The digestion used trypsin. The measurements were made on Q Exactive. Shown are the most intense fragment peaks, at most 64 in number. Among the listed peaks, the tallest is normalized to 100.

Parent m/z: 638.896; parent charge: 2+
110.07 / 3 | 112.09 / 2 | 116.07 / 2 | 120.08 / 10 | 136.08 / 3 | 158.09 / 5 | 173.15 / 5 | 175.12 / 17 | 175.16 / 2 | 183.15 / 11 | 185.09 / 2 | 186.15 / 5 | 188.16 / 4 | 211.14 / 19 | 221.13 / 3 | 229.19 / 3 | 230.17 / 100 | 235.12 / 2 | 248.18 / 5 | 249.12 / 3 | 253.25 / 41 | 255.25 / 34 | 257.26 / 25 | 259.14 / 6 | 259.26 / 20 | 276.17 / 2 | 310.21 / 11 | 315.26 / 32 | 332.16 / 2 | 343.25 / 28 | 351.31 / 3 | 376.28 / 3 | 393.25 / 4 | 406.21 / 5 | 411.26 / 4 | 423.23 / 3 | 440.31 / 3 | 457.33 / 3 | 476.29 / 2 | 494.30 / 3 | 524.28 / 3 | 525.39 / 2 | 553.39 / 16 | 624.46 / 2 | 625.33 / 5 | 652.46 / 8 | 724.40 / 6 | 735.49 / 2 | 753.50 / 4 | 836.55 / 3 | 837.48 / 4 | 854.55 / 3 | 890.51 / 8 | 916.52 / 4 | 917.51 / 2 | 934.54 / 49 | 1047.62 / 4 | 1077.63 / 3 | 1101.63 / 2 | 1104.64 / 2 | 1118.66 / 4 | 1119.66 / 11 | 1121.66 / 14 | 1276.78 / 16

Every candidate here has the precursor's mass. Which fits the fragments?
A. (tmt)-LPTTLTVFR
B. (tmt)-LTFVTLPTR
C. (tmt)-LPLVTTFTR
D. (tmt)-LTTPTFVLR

Option: C; peptide: (tmt)-LPLVTTFTR. Matching b and y ions: 5 for A, 4 for B, 14 for C and 4 for D.

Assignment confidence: 99%
Peaks accounted for:
175.12 y1
276.17 y2
423.23 y3
524.28 y4
625.33 y5
724.40 y6
837.48 y7
934.54 y8
343.25 b1
440.31 b2
553.39 b3
652.46 b4
753.50 b5
854.55 b6
158.09 y1-17
259.14 y2-17
406.21 y3-17
916.52 y8-18
917.51 y8-17
735.49 b5-18
836.55 b6-18
315.26 a1
525.39 a3
624.46 a4
1276.78 prec
310.21 int PLV
411.26 int PLVT
112.09 Imm-R-17
120.08 Imm-F
230.17 whole tag